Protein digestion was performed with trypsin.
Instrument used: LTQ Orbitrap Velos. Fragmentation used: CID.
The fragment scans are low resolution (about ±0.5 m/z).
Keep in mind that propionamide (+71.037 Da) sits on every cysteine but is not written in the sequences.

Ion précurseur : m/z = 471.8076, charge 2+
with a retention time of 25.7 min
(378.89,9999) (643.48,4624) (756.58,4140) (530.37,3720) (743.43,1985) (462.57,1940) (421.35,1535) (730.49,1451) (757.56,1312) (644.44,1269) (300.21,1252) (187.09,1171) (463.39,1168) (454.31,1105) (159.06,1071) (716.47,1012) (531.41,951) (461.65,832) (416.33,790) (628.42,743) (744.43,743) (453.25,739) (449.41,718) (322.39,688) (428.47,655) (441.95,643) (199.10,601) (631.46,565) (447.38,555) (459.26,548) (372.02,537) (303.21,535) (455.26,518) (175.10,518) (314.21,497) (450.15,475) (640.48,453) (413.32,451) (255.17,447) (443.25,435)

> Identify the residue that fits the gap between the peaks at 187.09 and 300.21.
The two peaks differ by 113.12; this matches leucine or isoleucine (L/I), residue mass 113.08.

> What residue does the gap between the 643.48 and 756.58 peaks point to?
Gap of 113.10 observed, consistent with residue mass 113.08 for leucine or isoleucine (L/I).

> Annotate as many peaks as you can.
y1 +R at 175.10 | y2 +K at 303.21 | y3 +L at 416.33 | y4 +N at 530.37 | y5 +I at 643.48 | y5++ at 322.39 | y6 +I at 756.58 | y6++ at 378.89 | y7++ +V at 428.47 | b2 +SV at 187.09 | b3 +I at 300.21 | b4 +I at 413.32 | b6 +NL at 640.48 | a2 at 159.06 | y4 iso1 at 531.41 | y5 iso1 at 644.44 | y6 iso1 at 757.56

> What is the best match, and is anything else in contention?
SVIINLKR
Confidence: confident, 99%

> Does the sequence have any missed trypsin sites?
1; cleavage was missed after K7.

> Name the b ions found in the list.
b2, b3, b4 and b6.